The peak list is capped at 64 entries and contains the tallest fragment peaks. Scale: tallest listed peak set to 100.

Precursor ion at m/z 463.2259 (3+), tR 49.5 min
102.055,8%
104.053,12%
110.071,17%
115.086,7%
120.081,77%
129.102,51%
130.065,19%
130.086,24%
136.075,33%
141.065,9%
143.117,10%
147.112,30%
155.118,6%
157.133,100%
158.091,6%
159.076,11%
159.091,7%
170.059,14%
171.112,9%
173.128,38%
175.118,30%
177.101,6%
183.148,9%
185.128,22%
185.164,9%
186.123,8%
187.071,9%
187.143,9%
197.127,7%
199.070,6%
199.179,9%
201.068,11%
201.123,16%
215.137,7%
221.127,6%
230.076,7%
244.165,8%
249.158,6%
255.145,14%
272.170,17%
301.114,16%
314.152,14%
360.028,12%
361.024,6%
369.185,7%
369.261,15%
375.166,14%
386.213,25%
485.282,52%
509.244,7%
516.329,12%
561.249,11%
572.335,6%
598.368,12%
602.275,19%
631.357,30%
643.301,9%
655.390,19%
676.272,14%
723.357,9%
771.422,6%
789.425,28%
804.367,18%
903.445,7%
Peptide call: AIADNVKDWC(+125.05)K - 99%
PTMs: N-ethylmaleimide on C10 | Molecular formula: C61H94N16O19S | Calculated mass: 1386.6602 Da | Error: -3.1 ppm | Intensity explained: 32% | Backbone bonds with an ion: 8 of 10 | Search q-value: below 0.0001 | Stretches of unproven order: A1-I2, A3-D4
Assigned peaks:
102.055,8% (unassigned)
104.053,12% (unassigned)
110.071,17% (unassigned)
115.086,7% (unassigned)
120.081,77% (unassigned)
129.102,51% (y1-18)
130.065,19% (unassigned)
130.086,24% (y1-17)
136.075,33% (unassigned)
141.065,9% (unassigned)
143.117,10% (unassigned)
147.112,30% (y1)
155.118,6% (unassigned)
157.133,100% (a2)
158.091,6% (unassigned)
159.076,11% (unassigned)
159.091,7% (immonium W)
170.059,14% (unassigned)
171.112,9% (unassigned)
173.128,38% (unassigned)
175.118,30% (unassigned)
177.101,6% (unassigned)
183.148,9% (unassigned)
185.128,22% (b2)
185.164,9% (unassigned)
186.123,8% (unassigned)
187.071,9% (unassigned)
187.143,9% (unassigned)
197.127,7% (unassigned)
199.070,6% (unassigned)
199.179,9% (unassigned)
201.068,11% (unassigned)
201.123,16% (unassigned)
215.137,7% (unassigned)
221.127,6% (unassigned)
230.076,7% (unassigned)
244.165,8% (unassigned)
249.158,6% (unassigned)
255.145,14% (unassigned)
272.170,17% (unassigned)
301.114,16% (internal-ADN)
314.152,14% (unassigned)
360.028,12% (unassigned)
361.024,6% (unassigned)
369.185,7% (unassigned)
369.261,15% (unassigned)
375.166,14% (y2)
386.213,25% (unassigned)
485.282,52% (unassigned)
509.244,7% (y7^2)
516.329,12% (unassigned)
561.249,11% (y3)
572.335,6% (unassigned)
598.368,12% (unassigned)
602.275,19% (y9^2)
631.357,30% (unassigned)
643.301,9% (unassigned)
655.390,19% (unassigned)
676.272,14% (y4)
723.357,9% (unassigned)
771.422,6% (unassigned)
789.425,28% (unassigned)
804.367,18% (y5)
903.445,7% (y6)

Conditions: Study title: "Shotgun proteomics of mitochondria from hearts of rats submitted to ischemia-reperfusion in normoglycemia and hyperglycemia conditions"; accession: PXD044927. organism=Rattus norvegicus. Sample conditions: material: cardiac mitochondria; treatment: ex vivo ischemia-reperfusion; medium: hyperglycemic Krebs-Henseleit buffer. Digestion of the proteins employed trypsin. The instrument was Q Exactive HF.